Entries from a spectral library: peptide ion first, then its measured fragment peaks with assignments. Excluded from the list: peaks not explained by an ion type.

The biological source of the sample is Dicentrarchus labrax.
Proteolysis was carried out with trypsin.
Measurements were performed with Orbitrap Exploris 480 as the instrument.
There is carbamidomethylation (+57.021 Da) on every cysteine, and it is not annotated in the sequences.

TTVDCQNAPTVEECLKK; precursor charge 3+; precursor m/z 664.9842
(129.102 m/z, 34) y1-H2O
(130.086 m/z, 47) y1-NH3
(133.043 m/z, 10) immonium C(cam)
(147.113 m/z, 16) y1
(171.113 m/z, 7) int. PT-CO
(173.128 m/z, 17) int. TV-CO
(175.107 m/z, 50) a2
(185.092 m/z, 33) b2-H2O
(199.108 m/z, 7) int. PT
(201.124 m/z, 6) int. TV
(203.103 m/z, 50) b2
(215.104 m/z, 5) int. VD
(243.109 m/z, 6) int. QN
(275.208 m/z, 7) y2
(276.065 m/z, 10) int. DC
(284.160 m/z, 14) b3-H2O
(289.097 m/z, 8) int. CQ
(403.137 m/z, 5) int. CQN
(404.121 m/z, 6) int. DCQ
(417.197 m/z, 5) b4
(427.220 m/z, 4) int. PTVE
(474.177 m/z, 7) int. CQNA
(518.162 m/z, 8) int. DCQN
(548.325 m/z, 8) y4
(552.292 m/z, 30) y9 2+
(677.367 m/z, 12) y5
(700.350 m/z, 8) y12-NH3 2+
(788.874 m/z, 11) y13 2+
(789.389 m/z, 10) y6-NH3
(806.408 m/z, 26) y6
(819.329 m/z, 7) b7
(837.881 m/z, 8) y14-NH3 2+
(846.389 m/z, 18) y14 2+
(890.378 m/z, 5) b8
(895.928 m/z, 11) y15 2+
(905.470 m/z, 18) y7
(1006.526 m/z, 17) y8
(1085.568 m/z, 11) y9-H2O
(1103.577 m/z, 100) y9
(1174.616 m/z, 16) y10
(1288.659 m/z, 15) y11
Estimated confidence: 99%

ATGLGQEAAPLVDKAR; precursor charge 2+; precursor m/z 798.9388
(143.118 m/z, 14) int. GL-CO
(145.097 m/z, 7) a2
(155.081 m/z, 7) b2-H2O
(171.113 m/z, 9) int. GL
(173.092 m/z, 12) b2
(175.119 m/z, 37) y1
(186.087 m/z, 16) int. GQ
(211.144 m/z, 7) int. PL
(212.103 m/z, 68) b3-H2O
(230.113 m/z, 20) b3
(246.156 m/z, 14) y2
(258.108 m/z, 6) int. QE
(299.172 m/z, 6) int. LGQ
(315.131 m/z, 9) int. GQE
(315.202 m/z, 36) a4
(343.198 m/z, 14) b4
(356.193 m/z, 6) int. GLGQ
(372.225 m/z, 6) a5
(374.250 m/z, 90) y3
(382.211 m/z, 6) b5-H2O
(386.166 m/z, 5) int. GQEA
(400.221 m/z, 7) b5
(425.238 m/z, 6) int. PLVD
(472.249 m/z, 6) y4-NH3
(489.277 m/z, 24) y4
(510.266 m/z, 8) b6-H2O
(511.253 m/z, 10) b6-NH3
(528.276 m/z, 9) b6
(553.337 m/z, 7) int. PLVDK
(588.347 m/z, 10) y5
(590.330 m/z, 5) y11-H2O 2+
(590.823 m/z, 8) y11-NH3 2+
(599.329 m/z, 6) y11 2+
(624.374 m/z, 7) int. PLVDKA
(627.843 m/z, 18) y12 2+
(639.309 m/z, 12) b7-H2O
(657.320 m/z, 12) b7
(684.386 m/z, 8) y13 2+
(710.345 m/z, 11) b8-H2O
(712.896 m/z, 20) y14 2+
(728.358 m/z, 11) b8
(763.420 m/z, 9) y15 2+
(780.475 m/z, 8) y7-H2O
(781.462 m/z, 36) y7-NH3
(789.933 m/z, 15) p-H2O 2+
(790.431 m/z, 19) p-NH3 2+
(869.520 m/z, 81) y8
(940.557 m/z, 100) y9
(1051.587 m/z, 7) y10-H2O
(1069.600 m/z, 81) y10
(1180.633 m/z, 8) y11-NH3
(1197.660 m/z, 24) y11
(1237.656 m/z, 13) y12-NH3
(1254.679 m/z, 81) y12
(1424.783 m/z, 6) y14
Estimated confidence: 99%

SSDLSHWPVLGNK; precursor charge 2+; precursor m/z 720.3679
(129.102 m/z, 100) y1-H2O
(130.086 m/z, 22) y1-NH3
(147.077 m/z, 8) a2
(147.113 m/z, 40) y1
(157.061 m/z, 6) b2-H2O
(159.092 m/z, 8) immonium W
(175.071 m/z, 9) b2
(201.124 m/z, 9) int. LS
(225.098 m/z, 14) int. SH
(244.130 m/z, 11) y2-NH3
(261.156 m/z, 22) y2
(272.088 m/z, 23) b3-H2O
(290.098 m/z, 45) b3
(301.152 m/z, 6) y3-NH3
(318.177 m/z, 49) y3
(324.145 m/z, 11) int. HW
(338.183 m/z, 6) int. LSH
(375.185 m/z, 6) a4
(403.182 m/z, 7) b4
(411.178 m/z, 8) int. SHW
(431.261 m/z, 37) y4
(475.764 m/z, 13) y8 2+
(490.217 m/z, 7) b5
(519.281 m/z, 11) y9 2+
(575.821 m/z, 8) y10 2+
(599.279 m/z, 19) a6
(609.264 m/z, 21) b6-H2O
(627.269 m/z, 30) b6
(627.383 m/z, 86) y6
(633.341 m/z, 8) y11 2+
(711.363 m/z, 11) p-H2O 2+
(711.865 m/z, 12) p-H2O 2+ 13C
(785.358 m/z, 25) a7
(813.346 m/z, 43) b7
(910.405 m/z, 13) b8
(950.522 m/z, 23) y8
(1009.475 m/z, 27) b9
(1037.554 m/z, 28) y9
(1122.558 m/z, 13) b10
(1179.580 m/z, 10) b11
(1293.626 m/z, 6) b12
Estimated confidence: 99%